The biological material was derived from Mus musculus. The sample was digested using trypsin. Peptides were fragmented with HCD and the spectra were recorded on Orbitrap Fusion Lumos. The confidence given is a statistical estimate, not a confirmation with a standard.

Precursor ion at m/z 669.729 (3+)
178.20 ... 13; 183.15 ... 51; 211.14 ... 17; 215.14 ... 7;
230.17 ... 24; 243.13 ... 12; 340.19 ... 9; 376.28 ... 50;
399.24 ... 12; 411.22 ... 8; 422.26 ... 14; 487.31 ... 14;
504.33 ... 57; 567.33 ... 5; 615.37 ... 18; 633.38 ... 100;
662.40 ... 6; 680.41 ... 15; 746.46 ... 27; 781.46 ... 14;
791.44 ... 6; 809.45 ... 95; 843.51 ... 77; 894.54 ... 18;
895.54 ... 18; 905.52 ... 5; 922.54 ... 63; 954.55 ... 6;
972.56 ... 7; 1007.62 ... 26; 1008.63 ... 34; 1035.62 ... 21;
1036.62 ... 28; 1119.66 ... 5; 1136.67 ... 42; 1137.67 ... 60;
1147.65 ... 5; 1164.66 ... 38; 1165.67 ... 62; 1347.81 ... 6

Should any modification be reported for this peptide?
Yes. The peptide carries the following: a TMT 6/10/11-plex tag on K15.

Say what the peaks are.
y1 +K(tmt) = 376.28, y2 +Q = 504.33, y3 +E = 633.38, y4 +I = 746.46, y5 +P = 843.51, y5^2+ = 422.26, y6 +E = 972.56, b2 +EI = 243.13, b3 +R = 399.24, b5 +PA = 567.33, b6 +L = 680.41, b7 +E = 809.45, b8 +L = 922.54, b9 +L = 1035.62, b10 +E = 1164.66, y2-NH3 = 487.31, y3-H2O = 615.37, y6-H2O = 954.55, b6-H2O = 662.40, b7-H2O = 791.44, a2 = 215.14, a7 = 781.46, a8 = 894.54, a9 = 1007.62, a10 = 1136.67, int(PI-CO) = 183.15, int(PI) = 211.14, int(LEP) = 340.19, int(PALE) = 411.22, tag ion = 230.17, a8 iso1 = 895.54

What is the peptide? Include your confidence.
EIRPALELLEPIEQK(tmt)
How sure: very strong, 99%
Other possibilities: none in contention